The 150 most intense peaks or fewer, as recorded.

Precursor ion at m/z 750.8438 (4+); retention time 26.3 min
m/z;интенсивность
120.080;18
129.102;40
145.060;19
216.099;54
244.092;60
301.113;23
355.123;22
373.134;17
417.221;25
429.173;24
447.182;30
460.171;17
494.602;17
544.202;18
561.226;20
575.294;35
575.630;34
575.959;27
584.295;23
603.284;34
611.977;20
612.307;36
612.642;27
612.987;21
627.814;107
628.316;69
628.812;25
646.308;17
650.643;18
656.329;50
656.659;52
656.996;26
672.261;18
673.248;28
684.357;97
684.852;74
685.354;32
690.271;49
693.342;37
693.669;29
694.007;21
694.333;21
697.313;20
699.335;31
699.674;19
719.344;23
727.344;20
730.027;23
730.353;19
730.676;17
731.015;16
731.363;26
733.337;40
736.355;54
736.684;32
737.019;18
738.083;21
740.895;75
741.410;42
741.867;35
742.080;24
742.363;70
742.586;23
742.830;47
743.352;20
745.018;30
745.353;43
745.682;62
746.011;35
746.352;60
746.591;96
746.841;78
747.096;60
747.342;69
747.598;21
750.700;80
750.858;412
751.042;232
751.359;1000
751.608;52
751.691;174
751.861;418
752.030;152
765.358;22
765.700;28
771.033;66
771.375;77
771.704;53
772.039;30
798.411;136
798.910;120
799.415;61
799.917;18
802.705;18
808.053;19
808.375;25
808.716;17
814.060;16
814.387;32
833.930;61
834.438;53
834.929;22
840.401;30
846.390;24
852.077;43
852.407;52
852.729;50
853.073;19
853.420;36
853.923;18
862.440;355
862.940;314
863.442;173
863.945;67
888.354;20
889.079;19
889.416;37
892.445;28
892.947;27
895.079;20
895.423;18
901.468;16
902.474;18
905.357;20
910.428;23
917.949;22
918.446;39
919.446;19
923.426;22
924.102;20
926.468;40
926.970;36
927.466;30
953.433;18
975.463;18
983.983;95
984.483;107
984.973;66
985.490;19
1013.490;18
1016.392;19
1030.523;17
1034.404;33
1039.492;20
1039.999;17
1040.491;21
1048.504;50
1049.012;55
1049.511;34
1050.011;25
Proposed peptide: SGSSQNESQEDQGADLISHEGLKADNQR (confident)
Modifications: none; Chemical formula: C118H190N40O52; Precursor error: +0.3 ppm; Matched intensity: 44%
Peak assignments: 417.221 (y3 +NQR), 603.284 (y5 +AD), 1030.523 (y9), 584.295 (y10++ +H), 627.814 (y11++ +S), 684.357 (y12++ +I), 740.895 (y13++ +L), 798.411 (y14++ +D), 833.930 (y15++ +A), 862.440 (y16++ +G), 575.294 (y16+++), 926.468 (y17++ +Q), 983.983 (y18++ +D), 656.329 (y18+++), 1048.504 (y19++ +E), 699.335 (y19+++), 771.033 (y21+++ +SQ), 814.060 (y22+++ +E), 852.077 (y23+++ +N), 145.060 (b2 +SG), 447.182 (b5 +SSQ), 561.226 (b6 +N), 690.271 (b7 +E), 905.357 (b9 +SQ), 1034.404 (b10 +E), 917.949 (y17-NH3++), 975.463 (y18-NH3++), 1039.492 (y19-H2O++), 301.113 (b4-H2O), 429.173 (b5-H2O), 544.202 (b6-NH3), 672.261 (b7-H2O), 673.248 (b7-NH3), 1016.392 (b10-H2O), 746.352 (parent-H2O++++), 746.591 (parent-NH3++++), 216.099 (SQ internal), 244.092 (NE internal), 355.123 (QED-H2O internal), 373.134 (QED internal), 460.171 (SQED internal), 575.630 (y16+++ M+1), 628.316 (y11++ M+1), 628.812 (y11++ M+2), 656.659 (y18+++ M+1), 656.996 (y18+++ M+2), 699.674 (y19+++ M+1), 746.841 (parent-NH3++++ M+1), 747.096 (parent-NH3++++ M+2), 747.342 (parent-NH3++++ M+3), 798.910 (y14++ M+1), 799.415 (y14++ M+2), 799.917 (y14++ M+3), 834.438 (y15++ M+1), 852.407 (y23+++ M+1), 862.940 (y16++ M+1), 863.442 (y16++ M+2), 863.945 (y16++ M+3), 918.446 (y17-NH3++ M+1), 926.970 (y17++ M+1), 927.466 (y17++ M+2), 984.483 (y18++ M+1), 1039.999 (y19-H2O++ M+1), 1040.491 (y19-H2O++ M+2), 1049.012 (y19++ M+1), 1049.511 (y19++ M+2), 1050.011 (y19++ M+3)

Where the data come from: Sample details: run type: standard. Fragmentation type: HCD. The sample consists of synthetic peptides.